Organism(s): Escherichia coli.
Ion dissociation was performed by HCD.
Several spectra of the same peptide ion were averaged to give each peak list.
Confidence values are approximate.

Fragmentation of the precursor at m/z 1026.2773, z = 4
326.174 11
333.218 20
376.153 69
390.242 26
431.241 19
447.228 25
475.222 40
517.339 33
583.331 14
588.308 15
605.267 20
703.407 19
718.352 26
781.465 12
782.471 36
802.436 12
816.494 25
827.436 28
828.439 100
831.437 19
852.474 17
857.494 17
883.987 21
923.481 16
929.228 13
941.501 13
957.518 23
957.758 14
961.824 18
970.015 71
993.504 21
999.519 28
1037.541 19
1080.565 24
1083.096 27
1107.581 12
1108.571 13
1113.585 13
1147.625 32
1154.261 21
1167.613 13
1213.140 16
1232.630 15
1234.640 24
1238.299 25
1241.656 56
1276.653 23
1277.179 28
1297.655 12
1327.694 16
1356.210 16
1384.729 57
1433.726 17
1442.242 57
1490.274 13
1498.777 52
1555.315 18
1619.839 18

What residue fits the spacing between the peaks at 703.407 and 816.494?
The peaks are 113.087 apart, matching leucine or isoleucine (L/I) with residue mass 113.084.

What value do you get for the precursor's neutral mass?
First m/z − 1.00728, then × 4: 4101.080 Da.

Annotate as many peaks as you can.
333.218 y3+ +VSK | 517.339 y5+ +AI | 703.407 y7+ +AD | 816.494 y8+ +I | 883.987 y16++ | 941.501 y17++ +D | 970.015 y18++ +G | 1083.096 y20++ +LL | 1147.625 y21++ +E | 1213.140 y22++ +M | 1241.656 y23++ +G | 1277.179 y24++ +A | 1327.694 y25++ +T | 1356.210 y26++ +G | 1384.729 y27++ +G | 923.481 y27+++ | 1442.242 y28++ +D | 961.824 y28+++ | 1498.777 y29++ +L | 999.519 y29+++ | 1555.315 y30++ +I | 1619.839 y31++ +E | 1167.613 y33+++ +YV | 1238.299 y35+++ +PD | 390.242 b3+ +YIL | 993.504 b8+ | 1433.726 y28-NH3++ | 1490.274 y29-NH3++ | 326.174 int(LPD) | 376.153 int(PDY) | 475.222 int(PDYV)

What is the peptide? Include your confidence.
YILPDYVEILDGGTAGMELLGDMANRDHLIIADAIVSK (prob. 99%)